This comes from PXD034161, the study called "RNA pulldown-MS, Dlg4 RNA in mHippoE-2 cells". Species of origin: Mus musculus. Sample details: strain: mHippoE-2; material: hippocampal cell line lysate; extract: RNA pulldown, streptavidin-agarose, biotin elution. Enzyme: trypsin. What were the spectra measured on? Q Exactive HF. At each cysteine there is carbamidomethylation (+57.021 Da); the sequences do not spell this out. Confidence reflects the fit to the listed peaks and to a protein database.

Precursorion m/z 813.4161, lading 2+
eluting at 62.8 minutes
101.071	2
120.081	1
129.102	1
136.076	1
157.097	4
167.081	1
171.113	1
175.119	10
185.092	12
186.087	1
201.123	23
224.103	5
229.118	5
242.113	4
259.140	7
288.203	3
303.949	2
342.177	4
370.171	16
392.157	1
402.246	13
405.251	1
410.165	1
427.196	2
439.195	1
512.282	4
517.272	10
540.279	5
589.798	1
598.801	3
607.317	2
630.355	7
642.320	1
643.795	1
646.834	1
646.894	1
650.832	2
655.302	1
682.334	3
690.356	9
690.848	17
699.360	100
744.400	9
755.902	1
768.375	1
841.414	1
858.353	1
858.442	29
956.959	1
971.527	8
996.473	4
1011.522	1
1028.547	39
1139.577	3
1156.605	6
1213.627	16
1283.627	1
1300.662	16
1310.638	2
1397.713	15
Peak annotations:
mz,ion
175.12,y1+
288.20,y2+
402.25,y3+
517.27,y4+
630.36,y5+
996.47,b9+
Sequences that fit:
1) TRMHGLNDALDNLR, fairly high
Modified residues: none | Elemental formula: C66H112N24O22S | Theoretical neutral mass: 1624.8104 Da | Error: +4.5 ppm | Intensity explained: 11% | Backbone bonds with an ion: 5 of 13 | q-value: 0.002 | Source protein: Neurogenic differentiation factor 4 (Neurod4, O09105) | Residues: 98-111 | Observed mass: 1624.818 Da | Order not fixed by the main ion series: T1-A9